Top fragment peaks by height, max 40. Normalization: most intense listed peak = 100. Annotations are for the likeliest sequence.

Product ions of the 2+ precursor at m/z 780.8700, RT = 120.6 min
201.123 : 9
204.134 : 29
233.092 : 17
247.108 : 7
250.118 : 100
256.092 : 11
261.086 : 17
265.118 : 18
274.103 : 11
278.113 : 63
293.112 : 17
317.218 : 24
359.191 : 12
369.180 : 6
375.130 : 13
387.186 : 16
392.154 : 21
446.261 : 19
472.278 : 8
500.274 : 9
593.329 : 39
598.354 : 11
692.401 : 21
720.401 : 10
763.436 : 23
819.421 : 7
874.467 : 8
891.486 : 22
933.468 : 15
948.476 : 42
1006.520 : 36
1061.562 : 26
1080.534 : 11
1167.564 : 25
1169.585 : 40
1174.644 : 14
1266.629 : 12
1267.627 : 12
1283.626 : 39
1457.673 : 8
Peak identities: {"204.134": "y2", "317.218": "y3", "446.261": "y4", "593.329": "y5", "692.401": "y6", "763.436": "y7", "891.486": "y8", "1006.520": "y9", "1169.585": "y10", "1283.626": "y11", "278.113": "b2", "392.154": "b3", "874.467": "y8-NH3", "261.086": "b2-NH3", "375.130": "b3-NH3", "250.118": "a2"}
Ranking:
1. NYNYDQAVFELGK | almost certain, 99%
Formula: C71H101N17O23
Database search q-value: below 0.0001
Precursor neutral mass: 1559.725 Da
Order not shown by the fragments: N1-Y2, G12-K13
Likely co-fragmented peptide: GTDILLGGNPEYLAK (2+), giving b3 274.103, b4 387.186, b5 500.274, y9 948.476, y10 1061.562, y11 1174.644

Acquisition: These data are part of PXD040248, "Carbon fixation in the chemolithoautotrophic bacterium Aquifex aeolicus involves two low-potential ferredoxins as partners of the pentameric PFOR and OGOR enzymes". Derived from Aquifex aeolicus. Conditions of this sample: strain: VF5; material: cells; medium: SME mineral medium with thiosulfate under H2/CO2; time: late exponential phase; extract: total protein extract (5% SDS), S-Trap digestion. Proteins were proteolysed with trypsin. The instrument in this experiment was Q Exactive; ions were fragmented by HCD.